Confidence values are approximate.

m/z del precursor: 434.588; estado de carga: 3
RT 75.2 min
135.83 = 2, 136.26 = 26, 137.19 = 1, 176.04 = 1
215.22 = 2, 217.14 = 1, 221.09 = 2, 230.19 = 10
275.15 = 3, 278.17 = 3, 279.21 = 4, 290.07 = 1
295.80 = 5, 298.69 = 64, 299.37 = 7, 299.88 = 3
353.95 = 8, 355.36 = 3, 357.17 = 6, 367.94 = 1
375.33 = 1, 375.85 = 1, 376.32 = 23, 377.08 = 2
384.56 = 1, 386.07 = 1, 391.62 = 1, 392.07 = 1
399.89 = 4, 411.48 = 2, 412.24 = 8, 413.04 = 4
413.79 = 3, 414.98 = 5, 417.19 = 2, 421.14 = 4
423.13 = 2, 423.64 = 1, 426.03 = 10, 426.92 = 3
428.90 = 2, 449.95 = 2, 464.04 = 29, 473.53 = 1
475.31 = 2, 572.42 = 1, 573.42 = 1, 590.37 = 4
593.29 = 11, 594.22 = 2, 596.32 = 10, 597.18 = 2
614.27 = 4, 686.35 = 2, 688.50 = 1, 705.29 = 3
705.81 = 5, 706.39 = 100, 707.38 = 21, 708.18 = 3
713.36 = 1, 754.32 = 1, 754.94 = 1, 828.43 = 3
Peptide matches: {"(+229.16)-FTDLYGK(+229.16)": "99%"}
Modifications: a TMT 6/10/11-plex tag on the N-terminus and a TMT 6/10/11-plex tag on K7
Calculated mass: 1300.7433 Da
Matched intensity: 68%
Bond coverage: 3 of 6
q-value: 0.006
Residues whose order the peaks leave open: F1-D3, Y5-G6
Identified fragments:
  136.26 imm Y
  298.69 y3(2+)
  355.36 y4(2+)
  376.32 y1
  426.03 b5-H2O(2+)
  464.04 b6(2+)
  593.29 b3
  594.22 b3 M+1
  596.32 y3
  597.18 y3 M+1
  706.39 b4
  707.38 b4 M+1

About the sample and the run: Material from Paulinella chromatophora was analysed. Sample details: material: cells; channels: 10 differential centrifugation fractions plus whole cell lysate. Protein digestion was performed with trypsin. Tandem mass spectra were obtained on Orbitrap Fusion Lumos by means of CID fragmentation. Fragment m/z values are accurate only to about 0.5.